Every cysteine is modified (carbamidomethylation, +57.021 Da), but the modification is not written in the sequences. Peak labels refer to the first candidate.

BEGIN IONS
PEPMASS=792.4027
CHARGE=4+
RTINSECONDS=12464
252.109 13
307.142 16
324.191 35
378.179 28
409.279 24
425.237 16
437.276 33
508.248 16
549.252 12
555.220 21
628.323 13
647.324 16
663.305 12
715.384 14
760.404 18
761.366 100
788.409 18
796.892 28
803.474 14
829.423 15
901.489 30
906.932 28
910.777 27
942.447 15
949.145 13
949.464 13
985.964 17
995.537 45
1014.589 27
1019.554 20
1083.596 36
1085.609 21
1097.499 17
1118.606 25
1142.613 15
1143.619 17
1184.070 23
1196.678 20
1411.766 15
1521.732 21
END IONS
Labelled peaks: {"y2 +CK": 307.142, "y3 +A": 378.179, "y5 +HI": 628.323, "y9": 1097.499, "y9^2+": 549.252, "y11^2+ +LD": 663.305, "y13 +PV": 1521.732, "y13^2+": 761.366, "y14^2+ +A": 796.892, "y16^2+ +GY": 906.932, "y17^2+ +A": 942.447, "y18^2+ +S": 985.964, "y25^3+": 910.777, "b3 +(pyro)-QVI": 324.191, "b4 +I": 437.276, "b10": 1083.596, "b11 +I": 1196.678, "b14 +SAG": 1411.766, "a4": 409.279, "internal NH": 252.109, "internal PVLD": 425.237}
Possible peptides:
- (pyro)-QVIILNHPGQISAGYAPVLDCHTAHIACK | 0.99
Modified residues: cyclisation to pyroglutamate on the N-terminus
Error: -1.1 ppm
Explained intensity: 58%
Backbone bonds with an ion: 14 of 28
Organism: Homo sapiens
Neutral mass: 3165.582 Da
Residues whose order the peaks leave open: Q1-I3, L5-Q10, P17-V18, L19-D20, C21-A24, H25-I26, C28-K29

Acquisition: The specimen is from Homo sapiens. Sample conditions: strain: K562; treatment: none (nuclear proteome); extract: nuclear extract, FASP digest; method: label-free, SAX fractionation; fraction: SAX pH 8. Fragmented using HCD.